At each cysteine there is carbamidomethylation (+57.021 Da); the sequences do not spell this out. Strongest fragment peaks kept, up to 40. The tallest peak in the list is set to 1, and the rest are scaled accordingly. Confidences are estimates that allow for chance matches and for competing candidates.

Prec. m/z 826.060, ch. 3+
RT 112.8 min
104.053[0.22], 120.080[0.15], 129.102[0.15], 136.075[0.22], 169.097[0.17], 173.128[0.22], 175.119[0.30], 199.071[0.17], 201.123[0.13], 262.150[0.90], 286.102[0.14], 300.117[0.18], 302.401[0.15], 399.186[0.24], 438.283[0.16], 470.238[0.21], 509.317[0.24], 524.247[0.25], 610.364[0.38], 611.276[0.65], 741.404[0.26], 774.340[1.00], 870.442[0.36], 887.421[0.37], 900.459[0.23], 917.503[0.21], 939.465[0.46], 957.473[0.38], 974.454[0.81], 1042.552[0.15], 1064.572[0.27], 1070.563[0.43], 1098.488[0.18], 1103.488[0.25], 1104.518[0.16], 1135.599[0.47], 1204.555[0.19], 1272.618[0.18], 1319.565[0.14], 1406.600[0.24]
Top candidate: RAPLATMESLSDTESLYSFDSR
Conf.: high
Modified residues: none | Calculated monoisotopic mass: 2475.1588 Da | Matched intensity: 79% | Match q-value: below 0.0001 | Measured neutral mass: 2475.158 Da | Order taken from the database: R1-L4, F19-D20
Labelled peaks:
104.053[0.22] = imm. M, 120.080[0.15] = imm. F, 129.102[0.15] = none, 136.075[0.22] = imm. Y, 169.097[0.17] = internal AP, 173.128[0.22] = internal SL-CO, 175.119[0.30] = y1+, 199.071[0.17] = none, 201.123[0.13] = internal SL, 262.150[0.90] = y2+, 286.102[0.14] = none, 300.117[0.18] = none, 302.401[0.15] = none, 399.186[0.24] = none, 438.283[0.16] = b4+, 470.238[0.21] = b9-H2O++, 509.317[0.24] = b5+, 524.247[0.25] = y4+, 610.364[0.38] = b6+, 611.276[0.65] = y5+, 741.404[0.26] = b7+, 774.340[1.00] = y6+, 870.442[0.36] = b8+, 887.421[0.37] = y7+, 900.459[0.23] = none, 917.503[0.21] = none, 939.465[0.46] = b9-H2O+, 957.473[0.38] = b9+, 974.454[0.81] = y8+, 1042.552[0.15] = a10+, 1064.572[0.27] = none, 1070.563[0.43] = b10+, 1098.488[0.18] = none, 1103.488[0.25] = y9+, 1104.518[0.16] = none, 1135.599[0.47] = none, 1204.555[0.19] = y10+, 1272.618[0.18] = b12+, 1319.565[0.14] = y11+, 1406.600[0.24] = y12+

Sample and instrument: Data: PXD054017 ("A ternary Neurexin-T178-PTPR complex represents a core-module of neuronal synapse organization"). The study's record names Mus musculus and Rattus norvegicus. Sample details: material: brain membrane fraction; treatment: none (input membranes); method: Q Exactive HF-X, HCD top25. Protein digestion was performed with trypsin. MS/MS fragmentation: HCD.